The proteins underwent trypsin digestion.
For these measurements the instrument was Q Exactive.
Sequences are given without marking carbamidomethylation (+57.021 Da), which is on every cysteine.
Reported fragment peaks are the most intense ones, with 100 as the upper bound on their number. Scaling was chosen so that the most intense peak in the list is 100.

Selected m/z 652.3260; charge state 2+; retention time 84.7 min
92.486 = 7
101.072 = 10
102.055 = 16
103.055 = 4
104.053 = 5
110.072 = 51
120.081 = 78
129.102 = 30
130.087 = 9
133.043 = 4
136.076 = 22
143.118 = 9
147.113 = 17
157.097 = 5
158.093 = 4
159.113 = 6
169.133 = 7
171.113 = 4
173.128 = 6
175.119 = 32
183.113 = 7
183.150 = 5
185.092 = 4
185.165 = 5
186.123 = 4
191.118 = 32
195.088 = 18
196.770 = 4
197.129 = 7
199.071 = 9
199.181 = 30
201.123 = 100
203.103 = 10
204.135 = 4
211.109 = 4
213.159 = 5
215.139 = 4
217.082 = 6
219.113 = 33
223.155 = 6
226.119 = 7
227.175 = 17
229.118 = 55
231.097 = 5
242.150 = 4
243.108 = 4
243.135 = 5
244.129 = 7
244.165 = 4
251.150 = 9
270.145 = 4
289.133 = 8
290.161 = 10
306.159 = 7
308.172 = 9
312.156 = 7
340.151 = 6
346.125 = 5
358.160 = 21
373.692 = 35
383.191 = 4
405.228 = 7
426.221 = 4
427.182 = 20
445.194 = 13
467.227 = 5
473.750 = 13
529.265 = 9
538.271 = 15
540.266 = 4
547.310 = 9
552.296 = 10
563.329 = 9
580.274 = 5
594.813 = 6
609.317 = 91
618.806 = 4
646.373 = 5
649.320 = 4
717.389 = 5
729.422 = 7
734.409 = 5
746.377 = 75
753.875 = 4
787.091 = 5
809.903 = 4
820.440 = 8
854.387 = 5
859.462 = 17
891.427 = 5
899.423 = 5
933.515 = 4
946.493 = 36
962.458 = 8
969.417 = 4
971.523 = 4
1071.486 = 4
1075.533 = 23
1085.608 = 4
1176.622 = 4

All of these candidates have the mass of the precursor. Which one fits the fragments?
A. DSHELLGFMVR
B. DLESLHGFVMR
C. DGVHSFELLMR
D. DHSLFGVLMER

Selected: B, DLESLHGFVMR.

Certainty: 0.99
Explained peaks: 102.055 [immonium E], 104.053 [immonium M], 110.072 [immonium H], 120.081 [immonium F], 158.093 [y1-NH3], 175.119 [y1], 195.088 [internal-HG], 199.071 [internal-ES-H2O], 201.123 [a2], 211.109 [b2-H2O], 215.139 [internal-LE-CO], 217.082 [internal-ES], 223.155 [internal-LH-CO], 229.118 [b2], 243.135 [internal-LE], 251.150 [internal-LH], 289.133 [y2-NH3], 306.159 [y2], 308.172 [internal-LHG], 340.151 [b3-H2O], 358.160 [b3], 373.692 [y6++], 405.228 [y3], 427.182 [b4-H2O], 445.194 [b4], 467.227 [internal-ESLH], 473.750 [y8++], 529.265 [y9-H2O++], 538.271 [y9++], 540.266 [b5-H2O], 552.296 [y4], 594.813 [y10++], 609.317 [y5], 746.377 [y6], 859.462 [y7], 899.423 [b8], 946.493 [y8], 1075.533 [y9]